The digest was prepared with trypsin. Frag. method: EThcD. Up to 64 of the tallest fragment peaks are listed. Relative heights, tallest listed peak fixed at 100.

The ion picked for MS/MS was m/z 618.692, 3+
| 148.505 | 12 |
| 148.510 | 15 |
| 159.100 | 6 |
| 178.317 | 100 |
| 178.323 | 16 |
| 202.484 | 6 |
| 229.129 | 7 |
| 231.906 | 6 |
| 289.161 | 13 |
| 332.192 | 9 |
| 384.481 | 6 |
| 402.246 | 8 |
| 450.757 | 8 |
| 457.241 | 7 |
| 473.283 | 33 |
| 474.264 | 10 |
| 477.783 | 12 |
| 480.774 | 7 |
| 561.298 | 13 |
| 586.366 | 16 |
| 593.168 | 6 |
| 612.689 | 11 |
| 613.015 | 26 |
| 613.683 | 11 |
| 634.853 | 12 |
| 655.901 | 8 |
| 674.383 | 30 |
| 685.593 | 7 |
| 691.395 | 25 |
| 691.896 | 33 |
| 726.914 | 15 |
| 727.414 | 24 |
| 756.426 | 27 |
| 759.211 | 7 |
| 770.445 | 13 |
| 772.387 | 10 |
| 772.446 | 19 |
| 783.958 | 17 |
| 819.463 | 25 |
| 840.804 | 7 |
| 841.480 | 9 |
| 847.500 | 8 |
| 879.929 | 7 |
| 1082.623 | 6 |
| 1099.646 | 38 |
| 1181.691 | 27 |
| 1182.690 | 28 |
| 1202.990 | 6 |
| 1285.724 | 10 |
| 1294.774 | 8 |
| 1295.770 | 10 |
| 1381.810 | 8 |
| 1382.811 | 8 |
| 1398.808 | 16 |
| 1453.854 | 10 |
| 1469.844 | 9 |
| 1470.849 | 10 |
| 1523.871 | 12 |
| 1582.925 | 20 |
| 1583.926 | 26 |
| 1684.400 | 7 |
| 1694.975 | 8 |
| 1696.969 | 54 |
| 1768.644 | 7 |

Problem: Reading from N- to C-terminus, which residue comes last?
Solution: That is arginine (R).

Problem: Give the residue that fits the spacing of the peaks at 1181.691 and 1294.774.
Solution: A residue mass of 113.084, that of leucine or isoleucine (L/I), matches the observed gap of 113.083.

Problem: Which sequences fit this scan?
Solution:
  ISNAASIIALQWLALNR (prob. 99%)

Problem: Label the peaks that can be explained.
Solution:
159.100 z_1
289.161 y_2
332.192 c_3
402.246 y_3
450.757 y_7++
457.241 b_5
473.283 y_4
474.264 c_5
561.298 c_6
586.366 y_5
612.689 p-H2O+++
613.015 p-NH3+++
655.901 y_11++
674.383 c_7
756.426 z_6
770.445 b_8
772.446 y_6
819.463 z_15++
841.480 b_9
1082.623 b_11
1099.646 c_11
1181.691 z_10
1182.690 z_10+H
1285.724 c_12
1294.774 z_11
1295.770 z_11 13C
1382.811 z_12+H
1398.808 c_13
1453.854 z_13+H
1469.844 c_14
1470.849 c_14 13C
1523.871 z_14
1582.925 c_15
1583.926 c_15 13C
1696.969 c_16

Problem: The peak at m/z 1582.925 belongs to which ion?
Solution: m/z 1582.925: c_15, the first 15 residues (ISNAASIIALQWLAL), charge 1+.